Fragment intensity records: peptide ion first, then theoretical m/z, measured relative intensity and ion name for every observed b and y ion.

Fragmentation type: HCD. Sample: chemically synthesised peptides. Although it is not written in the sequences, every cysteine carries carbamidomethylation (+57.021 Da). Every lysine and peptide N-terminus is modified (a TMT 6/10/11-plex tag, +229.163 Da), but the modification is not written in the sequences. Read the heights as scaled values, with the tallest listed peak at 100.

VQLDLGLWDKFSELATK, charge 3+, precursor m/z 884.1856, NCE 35
329.239 = 45.0 b(1)
376.276 = 46.0 y(1)
457.297 = 28.0 b(2)
477.323 = 25.0 y(2)
548.361 = 26.0 y(3)
570.381 = 11.0 b(3)
661.445 = 22.0 y(4)
685.408 = 63.0 b(4)
691.426 = 100.0 y(8) 2+
748.940 = 10.0 y(9) 2+
790.487 = 11.0 y(5)
798.492 = 18.0 b(5)
813.985 = 19.0 b(10) 2+
841.980 = 18.0 y(10) 2+
855.514 = 21.0 b(6)
877.519 = 34.0 y(6)
887.519 = 13.0 b(11) 2+
898.522 = 11.0 y(11) 2+
927.032 = 21.0 y(12) 2+
931.035 = 10.0 b(12) 2+
968.598 = 21.0 b(7)
983.574 = 46.0 y(13) 2+
995.556 = 26.0 b(13) 2+
1024.588 = 21.0 y(7)
1041.088 = 16.0 y(14) 2+
1052.098 = 13.0 b(14) 2+
1087.617 = 16.0 b(15) 2+
1097.630 = 18.0 y(15) 2+
1138.141 = 8.0 b(16) 2+
1154.677 = 22.0 b(8)
1161.659 = 28.0 y(16) 2+
1269.704 = 39.0 b(9)
1381.846 = 4.0 y(8)
1496.872 = 4.0 y(9)

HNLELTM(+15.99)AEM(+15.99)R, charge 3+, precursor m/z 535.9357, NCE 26
175.119 = 4.0 y(1)
241.140 = 21.0 b(2) 2+
297.682 = 37.0 b(3) 2+
322.154 = 7.0 y(2)
335.138 = 7.0 y(5) 2+
362.203 = 100.0 b(4) 2+
367.229 = 8.0 b(1)
385.662 = 22.0 y(6) 2+
418.745 = 36.0 b(5) 2+
442.204 = 9.0 y(7) 2+
451.197 = 11.0 y(3)
469.269 = 12.0 b(6) 2+
481.272 = 19.0 b(2)
506.726 = 1.0 y(8) 2+
522.234 = 30.0 y(4)
542.787 = 6.0 b(7) 2+
578.305 = 3.0 b(8) 2+
594.356 = 13.0 b(3)
642.826 = 2.0 b(9) 2+
669.269 = 29.0 y(5)
716.344 = 1.0 b(10) 2+
723.399 = 48.0 b(4)
770.317 = 43.0 y(6)
836.483 = 16.0 b(5)
883.401 = 24.0 y(7)
937.530 = 4.0 b(6)
1012.444 = 10.0 y(8)

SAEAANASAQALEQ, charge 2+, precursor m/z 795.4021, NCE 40
147.076 = 34.0 y(1)
276.119 = 7.0 y(2)
317.202 = 12.0 b(1)
388.239 = 15.0 b(2)
517.282 = 59.0 b(3)
588.319 = 100.0 b(4)
659.356 = 88.0 b(5)
773.399 = 75.0 b(6)
844.436 = 34.0 b(7)
931.448 = 30.0 y(9)
1002.505 = 18.0 b(9)
1130.564 = 13.0 b(10)
1314.685 = 3.0 b(12)

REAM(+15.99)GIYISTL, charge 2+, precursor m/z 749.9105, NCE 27
132.102 = 4.0 y(1)
233.150 = 28.0 y(2)
320.182 = 13.0 y(3)
386.271 = 3.0 b(1)
395.708 = 2.0 b(5) 2+
433.266 = 4.0 y(4)
452.250 = 13.0 b(6) 2+
515.314 = 5.0 b(2)
533.781 = 56.0 b(7) 2+
586.351 = 2.0 b(3)
590.323 = 100.0 b(8) 2+
596.329 = 7.0 y(5)
633.839 = 80.0 b(9) 2+
684.363 = 64.0 b(10) 2+
709.413 = 8.0 y(6)
733.386 = 4.0 b(4)
790.408 = 1.0 b(5)
903.492 = 13.0 b(6)
913.470 = 1.0 y(8)
1066.555 = 13.0 b(7)
1179.639 = 15.0 b(8)
1266.671 = 8.0 b(9)

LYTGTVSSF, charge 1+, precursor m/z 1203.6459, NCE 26
343.254 = 23.0 b(1)
506.318 = 34.0 b(2)
607.365 = 34.0 b(3)
664.387 = 18.0 b(4)
698.336 = 2.0 y(7)
765.434 = 62.0 b(5)
861.399 = 11.0 y(8)
864.503 = 100.0 b(6)
951.535 = 62.0 b(7)
1038.567 = 37.0 b(8)

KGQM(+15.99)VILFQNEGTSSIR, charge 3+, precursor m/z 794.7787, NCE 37
175.119 = 63.0 y(1)
288.203 = 8.0 y(2)
294.218 = 8.0 b(1) 2+
322.728 = 9.0 b(2) 2+
375.235 = 7.0 y(3)
386.758 = 100.0 b(3) 2+
460.275 = 39.0 b(4) 2+
462.267 = 9.0 y(4)
509.810 = 21.0 b(5) 2+
563.315 = 4.0 y(5)
566.352 = 16.0 b(6) 2+
587.428 = 11.0 b(1)
620.336 = 36.0 y(6)
622.894 = 8.0 b(7) 2+
644.450 = 5.0 b(2)
749.379 = 13.0 y(7)
772.508 = 20.0 b(3)
863.422 = 20.0 y(8)
919.544 = 3.0 b(4)
991.480 = 16.0 y(9)
1138.549 = 24.0 y(10)
1251.633 = 21.0 y(11)
1364.717 = 7.0 y(12)
1463.785 = 4.0 y(13)